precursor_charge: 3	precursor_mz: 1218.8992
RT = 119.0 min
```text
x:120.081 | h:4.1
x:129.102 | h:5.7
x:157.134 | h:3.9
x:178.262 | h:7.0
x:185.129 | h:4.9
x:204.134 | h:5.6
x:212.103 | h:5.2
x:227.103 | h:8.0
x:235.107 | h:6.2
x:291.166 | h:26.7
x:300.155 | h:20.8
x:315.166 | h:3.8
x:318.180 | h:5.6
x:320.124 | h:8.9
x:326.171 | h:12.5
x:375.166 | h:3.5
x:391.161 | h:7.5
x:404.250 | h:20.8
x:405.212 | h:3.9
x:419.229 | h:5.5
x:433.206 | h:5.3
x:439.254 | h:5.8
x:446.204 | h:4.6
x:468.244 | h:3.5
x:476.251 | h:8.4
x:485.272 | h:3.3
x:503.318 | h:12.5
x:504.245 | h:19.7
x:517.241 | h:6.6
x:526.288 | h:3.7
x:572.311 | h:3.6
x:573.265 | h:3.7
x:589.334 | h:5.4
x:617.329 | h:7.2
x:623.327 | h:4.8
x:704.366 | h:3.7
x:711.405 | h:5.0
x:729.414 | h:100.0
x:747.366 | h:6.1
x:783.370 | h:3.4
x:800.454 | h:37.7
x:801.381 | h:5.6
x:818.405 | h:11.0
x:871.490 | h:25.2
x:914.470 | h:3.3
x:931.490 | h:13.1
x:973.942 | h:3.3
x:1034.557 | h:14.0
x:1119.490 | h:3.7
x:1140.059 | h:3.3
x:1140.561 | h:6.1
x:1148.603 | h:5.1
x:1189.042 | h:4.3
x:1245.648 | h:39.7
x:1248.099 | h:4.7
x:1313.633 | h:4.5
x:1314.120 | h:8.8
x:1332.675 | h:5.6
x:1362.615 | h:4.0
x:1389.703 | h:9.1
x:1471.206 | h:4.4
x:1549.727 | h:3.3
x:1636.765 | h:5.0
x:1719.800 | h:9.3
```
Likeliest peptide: IADFGLSNIMTDGNFLKT[Phospho]SC[Carbamidomethyl]GSPNYAAPEVISGK (0.70); or IADFGLSNIMTDGNFLKTS[Phospho]C[Carbamidomethyl]GSPNYAAPEVISGK (0.20)
Species: Saccharomyces cerevisiae
Explained peaks (best match): Imm-F 120.081; y1-H2O 129.102; a2 157.134; b2 185.129; y2 204.134; int. PN 212.103; int. PE 227.103; int. YA 235.107; y3 291.166; b3 300.155; int. LSN 315.166; int. FGL 318.180; int. DFG 320.124; int. PEV 326.171; int. PNY 375.166; int. ADFG 391.161; y4 404.250; int. FGLS 405.212; int. DFGL 433.206; int. PEVI 439.254; int. SNIM 446.204; a5 476.251; y5 503.318; b5 504.245; int. PNYAA 517.241; int. PEVIS 526.288; a6 589.334; b6 617.329; y12++ 623.327; b7 704.366; y7-H2O 711.405; y7 729.414; y8 800.454; b8-NH3 801.381; b8 818.405; y9 871.490; b9-NH3 914.470; b9 931.490; y10 1034.557; y22-H3PO4++ 1140.059; y22-H3PO4++ isotope 1140.561; y11 1148.603; y22++ 1189.042; y12 1245.648; y24-H3PO4++ 1248.099; y13 1332.675; y25++ 1362.615; y14 1389.703; y15 1549.727; y16 1636.765; y17-H3PO4 1719.800

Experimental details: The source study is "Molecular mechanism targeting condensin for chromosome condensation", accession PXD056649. Sample from Saccharomyces cerevisiae. Sample details: material: recombinant full-length Sgo1 with condensin holo-complex; treatment: BS3 crosslinking; extract: gel band, GluC then trypsin digest. Digestion of the proteins employed trypsin. MS instrument: Orbitrap Fusion Lumos.